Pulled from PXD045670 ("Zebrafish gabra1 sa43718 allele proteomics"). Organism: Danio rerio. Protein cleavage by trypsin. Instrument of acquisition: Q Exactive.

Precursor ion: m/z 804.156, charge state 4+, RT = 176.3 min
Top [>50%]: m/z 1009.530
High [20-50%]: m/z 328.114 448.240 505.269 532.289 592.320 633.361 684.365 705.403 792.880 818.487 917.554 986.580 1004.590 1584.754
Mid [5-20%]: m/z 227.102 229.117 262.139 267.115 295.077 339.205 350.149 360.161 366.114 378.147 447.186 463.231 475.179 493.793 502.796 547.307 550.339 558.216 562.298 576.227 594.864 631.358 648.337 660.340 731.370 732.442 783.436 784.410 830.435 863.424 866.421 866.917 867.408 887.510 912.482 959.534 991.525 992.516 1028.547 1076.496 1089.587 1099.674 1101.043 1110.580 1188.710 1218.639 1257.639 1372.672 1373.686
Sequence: IINHNLLVSLAM(ox)M(ox)FPDDFTPEVHVSVDK - firm, 99%
Modified residues: oxidation on M12 and oxidation on M13
Chemical formula: C144H225N35O44S2
Calculated monoisotopic mass: 3212.5886 Da
Explained intensity: 70%
Cleavages seen: 18 of 27
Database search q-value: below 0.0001
From protein: Hbae3 protein (hbae3, Q7ZYZ4)
Organism: Danio rerio
Stretches of unproven order: I1-N5, L10-A11, P15-D16, S25-V26, D27-K28
Explained peaks: y2+ at 262.139, y4+ at 448.240, y5+ at 547.307, y6+ at 684.365, y7+ at 783.436, y8+ at 912.482, y9+ at 1009.530, y9++ at 505.269, y10+ at 1110.580, y11+ at 1257.639, y12+ at 1372.672, y14+ at 1584.754, y14++ at 792.880, y15++ at 866.421, b5+ at 592.320, b6+ at 705.403, b7+ at 818.487, b8+ at 917.554, b9+ at 1004.590, b9++ at 502.796, b11+ at 1188.710, b11++ at 594.864, y9-H2O+ at 991.525, b9-H2O+ at 986.580, b9-H2O++ at 493.793, b10-H2O++ at 550.339, int(PE) at 227.102, int(EV) at 229.117, int(M(ox)M(ox)) at 295.077, int(PDD) at 328.114, int(AM(ox)M(ox)) at 366.114, int(PEVH) at 463.231, int(FPDD) at 475.179, int(PEVHV) at 562.298, int(PDDFT) at 576.227, y15++ iso1 at 866.917, y12+ iso1 at 1373.686